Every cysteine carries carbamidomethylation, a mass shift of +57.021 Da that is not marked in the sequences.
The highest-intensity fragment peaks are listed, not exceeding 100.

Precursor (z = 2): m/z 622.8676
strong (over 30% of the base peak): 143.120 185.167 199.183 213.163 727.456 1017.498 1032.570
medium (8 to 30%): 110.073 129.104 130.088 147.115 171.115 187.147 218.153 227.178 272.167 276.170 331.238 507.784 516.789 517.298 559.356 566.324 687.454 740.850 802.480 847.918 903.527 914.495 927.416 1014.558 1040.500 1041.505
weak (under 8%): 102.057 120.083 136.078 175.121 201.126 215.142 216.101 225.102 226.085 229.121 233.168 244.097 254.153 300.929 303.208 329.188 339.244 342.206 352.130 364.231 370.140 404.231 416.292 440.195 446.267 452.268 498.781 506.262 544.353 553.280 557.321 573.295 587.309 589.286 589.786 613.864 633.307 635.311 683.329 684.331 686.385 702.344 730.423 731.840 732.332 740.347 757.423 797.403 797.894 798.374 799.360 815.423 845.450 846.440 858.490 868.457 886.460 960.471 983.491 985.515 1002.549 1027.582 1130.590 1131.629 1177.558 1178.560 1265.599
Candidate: LVETDKIDLAK
Confidence: 99%
Next best: none
Modified residues: none | Chemical formula: C55H97N13O19 | Error: +14.7 ppm | Matched intensity: 45% | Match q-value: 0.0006 | Neutral mass: 1243.721 Da | Order taken from the database: none
Annotation: 147.115 = y1 | 218.153 = y2 | 331.238 = y3 | 446.267 = y4 | 559.356 = y5 | 687.454 = y6 | 802.480 = y7 | 903.527 = y8 | 452.268 = y8(2+) | 1032.570 = y9 | 516.789 = y9(2+) | 566.324 = y10(2+) | 213.163 = b2 | 342.206 = b3 | 686.385 = b6 | 914.495 = b8 | 1027.582 = b9 | 129.104 = y1-H2O | 130.088 = y1-NH3 | 201.126 = y2-NH3 | 1014.558 = y9-H2O | 507.784 = y9-H2O(2+) | 557.321 = y10-H2O(2+) | 185.167 = a2 | 613.864 = precursor-H2O(2+) | 229.121 = internal VE | 102.057 = imm(E)

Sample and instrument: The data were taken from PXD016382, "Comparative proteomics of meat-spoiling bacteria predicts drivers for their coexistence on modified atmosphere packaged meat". Digestion: trypsin. For these measurements the instrument was Q Exactive HF-X and fragmentation was done by HCD.